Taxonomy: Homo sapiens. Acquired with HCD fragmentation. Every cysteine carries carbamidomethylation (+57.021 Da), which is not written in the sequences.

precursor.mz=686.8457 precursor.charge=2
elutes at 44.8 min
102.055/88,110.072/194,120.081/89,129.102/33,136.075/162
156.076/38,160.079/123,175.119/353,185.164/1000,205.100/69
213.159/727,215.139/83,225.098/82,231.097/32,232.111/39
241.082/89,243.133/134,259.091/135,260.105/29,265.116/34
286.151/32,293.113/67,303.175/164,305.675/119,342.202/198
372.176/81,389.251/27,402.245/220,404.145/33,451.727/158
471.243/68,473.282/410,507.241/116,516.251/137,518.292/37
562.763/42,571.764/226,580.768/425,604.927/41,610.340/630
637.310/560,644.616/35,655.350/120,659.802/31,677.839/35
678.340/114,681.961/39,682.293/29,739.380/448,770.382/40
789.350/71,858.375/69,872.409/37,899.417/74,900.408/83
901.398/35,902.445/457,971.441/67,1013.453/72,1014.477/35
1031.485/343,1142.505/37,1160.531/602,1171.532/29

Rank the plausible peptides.
1) VLEEYEHAVQR | near certain

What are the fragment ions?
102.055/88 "immonium E",110.072/194 "immonium H",120.081/89 "n/a",129.102/33 "n/a",136.075/162 "immonium Y"
156.076/38 "n/a",160.079/123 "n/a",175.119/353 "y1+",185.164/1000 "a2+",205.100/69 "n/a"
213.159/727 "b2+",215.139/83 "int(LE-CO)",225.098/82 "n/a",231.097/32 "int(EE-CO)",232.111/39 "n/a"
241.082/89 "int(EE-H2O)",243.133/134 "int(LE)",259.091/135 "int(EE)",260.105/29 "n/a",265.116/34 "int(EY-CO)"
286.151/32 "y2-NH3+",293.113/67 "int(EY)",303.175/164 "y2+",305.675/119 "y5++",342.202/198 "b3+"
372.176/81 "int(LEE)",389.251/27 "n/a",402.245/220 "y3+",404.145/33 "n/a",451.727/158 "y7++"
471.243/68 "b4+",473.282/410 "y4+",507.241/116 "y8-H2O++",516.251/137 "y8++",518.292/37 "n/a"
562.763/42 "n/a",571.764/226 "y9-H2O++",580.768/425 "y9++",604.927/41 "n/a",610.340/630 "y5+"
637.310/560 "y10++",644.616/35 "n/a",655.350/120 "n/a",659.802/31 "n/a",677.839/35 "parent-H2O++"
678.340/114 "n/a",681.961/39 "n/a",682.293/29 "n/a",739.380/448 "y6+",770.382/40 "n/a"
789.350/71 "n/a",858.375/69 "n/a",872.409/37 "a7+",899.417/74 "n/a",900.408/83 "b7+"
901.398/35 "n/a",902.445/457 "y7+",971.441/67 "b8+",1013.453/72 "n/a",1014.477/35 "n/a"
1031.485/343 "y8+",1142.505/37 "n/a",1160.531/602 "y9+",1171.532/29 "n/a"

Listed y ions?
y1, y2, y3, y4, y5, y6, y7, y8, y9 and y10.